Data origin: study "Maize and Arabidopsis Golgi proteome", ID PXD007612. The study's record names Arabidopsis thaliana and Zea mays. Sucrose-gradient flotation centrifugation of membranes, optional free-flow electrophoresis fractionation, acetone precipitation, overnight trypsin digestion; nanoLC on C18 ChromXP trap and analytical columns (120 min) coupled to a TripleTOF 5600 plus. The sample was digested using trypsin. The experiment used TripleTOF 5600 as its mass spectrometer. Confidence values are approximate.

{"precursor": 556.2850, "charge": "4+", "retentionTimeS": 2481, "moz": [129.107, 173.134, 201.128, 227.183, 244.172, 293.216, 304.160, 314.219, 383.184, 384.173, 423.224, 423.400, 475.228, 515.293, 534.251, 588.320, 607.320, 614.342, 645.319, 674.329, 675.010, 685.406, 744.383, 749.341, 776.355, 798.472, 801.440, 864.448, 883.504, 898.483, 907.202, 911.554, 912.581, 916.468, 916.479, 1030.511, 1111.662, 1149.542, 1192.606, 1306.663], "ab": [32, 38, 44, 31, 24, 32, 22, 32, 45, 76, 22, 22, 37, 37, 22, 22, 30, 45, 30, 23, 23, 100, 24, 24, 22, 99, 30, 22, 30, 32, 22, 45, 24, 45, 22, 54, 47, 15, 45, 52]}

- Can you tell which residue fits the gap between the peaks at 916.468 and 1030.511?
  For a gap of 114.043, the match is asparagine (N), with residue mass 114.043.

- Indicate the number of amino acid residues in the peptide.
  Peptide length = 19 residues.

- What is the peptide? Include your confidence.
  SITKEDLENYIATHYTAPR
Conf.: confident, 99%

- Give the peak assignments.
  a2 (173.134), b2 (201.128), y5^2 (304.160), y7^2 (423.224), y9^2 (515.293), y10-NH3^2 (588.320), y5 (607.320), b11-NH3^2 (645.319), b6 (674.329), y6 (744.383), b8-H2O (898.483), b8 (916.468), b9 (1030.511), y10 (1192.606), b11 (1306.663)

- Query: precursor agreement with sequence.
  With a calculated m/z of 556.2827, the error comes to +4.2 ppm.

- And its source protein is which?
  mitochondrial processing peptidase (At3g02090_2, A0A317YIK7, Zea mays), residues 259 to 277; the same sequence is also encoded elsewhere (other genes: 2).

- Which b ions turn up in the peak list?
  b2, b6, b8, b9 and b11.

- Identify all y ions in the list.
  y5, y6, y7, y9 and y10.